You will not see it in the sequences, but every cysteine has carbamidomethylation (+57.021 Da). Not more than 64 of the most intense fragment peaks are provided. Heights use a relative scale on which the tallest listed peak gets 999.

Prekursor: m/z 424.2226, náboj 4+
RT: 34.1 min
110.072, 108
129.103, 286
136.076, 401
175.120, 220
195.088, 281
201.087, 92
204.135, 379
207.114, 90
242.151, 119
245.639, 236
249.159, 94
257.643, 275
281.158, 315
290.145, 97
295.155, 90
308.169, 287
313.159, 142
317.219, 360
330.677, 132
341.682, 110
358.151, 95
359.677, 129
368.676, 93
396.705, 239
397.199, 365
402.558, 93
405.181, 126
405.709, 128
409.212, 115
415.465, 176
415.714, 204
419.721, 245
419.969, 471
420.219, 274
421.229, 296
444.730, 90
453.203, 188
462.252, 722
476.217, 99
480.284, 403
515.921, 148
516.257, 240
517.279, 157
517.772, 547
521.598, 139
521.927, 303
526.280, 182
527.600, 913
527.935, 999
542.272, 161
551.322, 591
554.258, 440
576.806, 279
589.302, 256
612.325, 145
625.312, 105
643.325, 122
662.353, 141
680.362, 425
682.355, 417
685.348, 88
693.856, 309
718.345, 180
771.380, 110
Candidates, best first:
#1 LGHYATQLQKTYDR	0.99
Modifications: none
Matched intensity: 58%
Bond coverage: 11 of 13
Precursor neutral mass: 1692.861 Da
Peak labels: 527.94 (y13^3 M+1) | 527.60 (y13^3) | 462.25 (y7^2) | 517.77 (y8-17^2) | 419.97 (precursor-17^4) | 554.26 (y4) | 682.36 (y5) | 136.08 (immonium Y) | 397.20 (y6-17^2) | 693.86 (y11^2) | 308.17 (b3) | 195.09 (int. GH) | 576.81 (y9^2) | 420.22 (precursor-17^4 M+1) | 419.72 (precursor-18^4) | 396.71 (y6-18^2) | 175.12 (y1) | 526.28 (y8^2) | 542.27 (b5) | 517.28 (y8-18^2) | 612.33 (y10^2) | 313.16 (b6-18^2) | 405.71 (y6^2) | 643.33 (b6) | 242.15 (int. QL) | 341.68 (y5^2) | 771.38 (b7) | 110.07 (immonium H) | 625.31 (b6-18) | 290.15 (y2) | 358.15 (int. GHY) | 685.35 (y11-17^2)

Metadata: Sample from Homo sapiens. Proteolytic enzyme: trypsin. Fragmentation was carried out by HCD.